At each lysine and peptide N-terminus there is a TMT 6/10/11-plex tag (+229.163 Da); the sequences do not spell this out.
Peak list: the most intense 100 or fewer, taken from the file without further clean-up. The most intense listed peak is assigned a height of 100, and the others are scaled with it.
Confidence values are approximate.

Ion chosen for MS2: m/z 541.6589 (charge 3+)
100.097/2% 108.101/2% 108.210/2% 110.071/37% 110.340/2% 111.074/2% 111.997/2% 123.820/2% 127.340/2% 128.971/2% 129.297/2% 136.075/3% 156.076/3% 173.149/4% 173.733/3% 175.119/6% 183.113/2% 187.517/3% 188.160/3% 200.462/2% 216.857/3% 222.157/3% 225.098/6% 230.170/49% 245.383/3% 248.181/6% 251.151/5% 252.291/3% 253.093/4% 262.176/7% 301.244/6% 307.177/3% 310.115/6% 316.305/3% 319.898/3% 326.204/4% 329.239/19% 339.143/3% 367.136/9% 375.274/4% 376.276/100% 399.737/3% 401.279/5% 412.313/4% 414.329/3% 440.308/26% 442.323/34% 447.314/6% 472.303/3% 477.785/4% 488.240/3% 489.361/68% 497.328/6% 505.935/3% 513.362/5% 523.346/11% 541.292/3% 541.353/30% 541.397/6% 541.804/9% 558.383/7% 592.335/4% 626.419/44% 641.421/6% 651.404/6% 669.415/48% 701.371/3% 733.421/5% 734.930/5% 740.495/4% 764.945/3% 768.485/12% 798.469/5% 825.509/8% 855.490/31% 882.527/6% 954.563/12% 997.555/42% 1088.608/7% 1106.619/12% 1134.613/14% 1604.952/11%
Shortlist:
1. PLTQVGGDHIK (99%)
Formula: C67[13C]8H125N17[15N]2O20
Monoisotopic mass: 1621.9557 Da
Explained intensity: 69%
Bond coverage: 8 of 10
Protein: Filamin B (FLNB, A0A8C0PEU4)
Protein's organism: Canis lupus
Measured neutral mass: 1621.955 Da
Order taken from the database: P1-L2, T3-Q4
Annotation: 110.071 (imm. H), 111.074 (imm. H+i), 225.098 (internal DH-28), 230.170 (intact tag), 251.151 (internal HI), 253.093 (internal DH), 310.115 (internal GDH), 367.136 (internal GGDH), 376.276 (y1), 399.737 (y5^2), 412.313 (a2), 440.308 (b2), 477.785 (y7^2), 489.361 (y2), 513.362 (a3), 523.346 (b3-18), 592.335 (y9^2), 626.419 (y3), 641.421 (a4), 651.404 (b4-18), 669.415 (b4), 768.485 (b5), 798.469 (y5), 825.509 (b6), 855.490 (y6), 882.527 (b7), 954.563 (y7), 997.555 (b8), 1106.619 (a9), 1134.613 (b9)

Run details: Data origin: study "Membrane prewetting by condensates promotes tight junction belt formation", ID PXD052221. The sample was taken from Canis lupus familiaris. Conditions of this sample: strain: MDCK-II. For digestion, trypsin was used. Note that the instrument was Orbitrap Fusion Lumos.